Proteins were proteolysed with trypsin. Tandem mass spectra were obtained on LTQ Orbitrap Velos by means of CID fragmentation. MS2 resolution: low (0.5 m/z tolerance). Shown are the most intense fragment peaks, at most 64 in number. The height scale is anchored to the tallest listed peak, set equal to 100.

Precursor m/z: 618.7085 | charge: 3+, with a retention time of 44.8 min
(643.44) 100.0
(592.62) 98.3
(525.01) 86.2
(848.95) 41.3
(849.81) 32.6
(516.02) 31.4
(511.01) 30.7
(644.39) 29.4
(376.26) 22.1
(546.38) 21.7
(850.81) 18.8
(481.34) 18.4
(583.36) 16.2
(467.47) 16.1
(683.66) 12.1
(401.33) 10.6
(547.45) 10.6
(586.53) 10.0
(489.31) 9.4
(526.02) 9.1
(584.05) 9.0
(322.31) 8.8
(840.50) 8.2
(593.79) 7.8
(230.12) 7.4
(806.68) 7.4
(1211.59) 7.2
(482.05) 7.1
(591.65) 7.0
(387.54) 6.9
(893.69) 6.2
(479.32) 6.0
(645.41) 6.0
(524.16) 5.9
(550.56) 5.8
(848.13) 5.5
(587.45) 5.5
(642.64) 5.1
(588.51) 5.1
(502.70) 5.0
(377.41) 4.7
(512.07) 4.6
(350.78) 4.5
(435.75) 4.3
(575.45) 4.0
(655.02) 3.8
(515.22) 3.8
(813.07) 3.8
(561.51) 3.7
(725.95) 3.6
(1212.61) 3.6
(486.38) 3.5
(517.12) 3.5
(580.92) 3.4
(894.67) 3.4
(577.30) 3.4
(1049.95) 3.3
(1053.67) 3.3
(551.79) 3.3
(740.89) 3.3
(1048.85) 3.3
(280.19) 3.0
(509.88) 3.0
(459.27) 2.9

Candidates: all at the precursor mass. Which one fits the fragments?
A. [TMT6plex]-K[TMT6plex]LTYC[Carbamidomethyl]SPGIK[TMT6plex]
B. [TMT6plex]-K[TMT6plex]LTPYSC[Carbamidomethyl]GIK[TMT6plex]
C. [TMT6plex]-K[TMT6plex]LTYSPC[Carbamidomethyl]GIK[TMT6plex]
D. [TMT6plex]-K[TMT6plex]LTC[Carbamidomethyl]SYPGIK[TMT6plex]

Candidate D.

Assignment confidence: confident, 99%
Labelled peaks:
322.31 y4^2
350.78 b2^2
376.26 y1
377.41 y1 13C
401.33 b3^2
481.34 b4^2
489.31 y2
516.02 b5-18^2
525.01 b5^2
546.38 y3
547.45 y3 13C
643.44 y4
644.39 y4 13C
655.02 b7^2
683.66 b8^2
806.68 y5
893.69 y6
894.67 y6 13C
1053.67 y7
1211.59 b6
1212.61 b6 13C